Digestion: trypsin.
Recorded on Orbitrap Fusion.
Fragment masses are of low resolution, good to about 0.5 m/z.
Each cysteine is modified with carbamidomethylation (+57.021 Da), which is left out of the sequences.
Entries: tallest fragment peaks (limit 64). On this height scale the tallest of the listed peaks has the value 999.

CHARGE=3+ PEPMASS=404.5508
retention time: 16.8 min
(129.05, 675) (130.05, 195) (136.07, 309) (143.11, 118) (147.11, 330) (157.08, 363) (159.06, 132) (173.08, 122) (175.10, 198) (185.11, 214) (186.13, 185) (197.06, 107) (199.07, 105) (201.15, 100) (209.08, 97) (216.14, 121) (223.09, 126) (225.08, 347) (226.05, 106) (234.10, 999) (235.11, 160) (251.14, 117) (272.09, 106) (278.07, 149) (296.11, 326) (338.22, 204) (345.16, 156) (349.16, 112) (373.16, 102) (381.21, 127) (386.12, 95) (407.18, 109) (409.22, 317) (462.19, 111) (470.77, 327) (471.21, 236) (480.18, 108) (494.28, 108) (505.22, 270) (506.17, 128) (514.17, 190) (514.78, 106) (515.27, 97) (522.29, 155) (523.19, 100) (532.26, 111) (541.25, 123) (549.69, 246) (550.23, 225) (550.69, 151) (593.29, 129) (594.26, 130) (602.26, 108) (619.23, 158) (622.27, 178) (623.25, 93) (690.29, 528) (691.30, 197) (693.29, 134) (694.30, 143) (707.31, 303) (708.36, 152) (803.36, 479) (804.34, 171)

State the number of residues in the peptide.
12 residues.

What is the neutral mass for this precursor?
M = (m/z − 1.00728) × 3 = 1210.631 Da.

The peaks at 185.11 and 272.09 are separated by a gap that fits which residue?
A residue mass of 87.03, that of serine (S), matches the observed gap of 86.98.

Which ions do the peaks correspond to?
y1: 147.11
y2: 234.10
y3: 349.16
y5: 505.22
y6: 619.23
y7: 690.29
y8: 803.36
y9 2+: 470.77
y10 2+: 514.17
y11 2+: 549.69
b2: 185.11
b3: 272.09
b4: 409.22
b5: 522.29
b6: 593.29
b7: 707.31
y1-H2O: 129.05
y2-H2O: 216.14
a2: 157.08
a4: 381.21
a5: 494.28
y7 isotope: 691.30
b7 isotope: 708.36
y8 isotope: 804.34

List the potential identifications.
LASHLANVGDSK 99%

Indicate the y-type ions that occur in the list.
y1, y2, y3, y5, y6, y7, y8, y9, y10 and y11.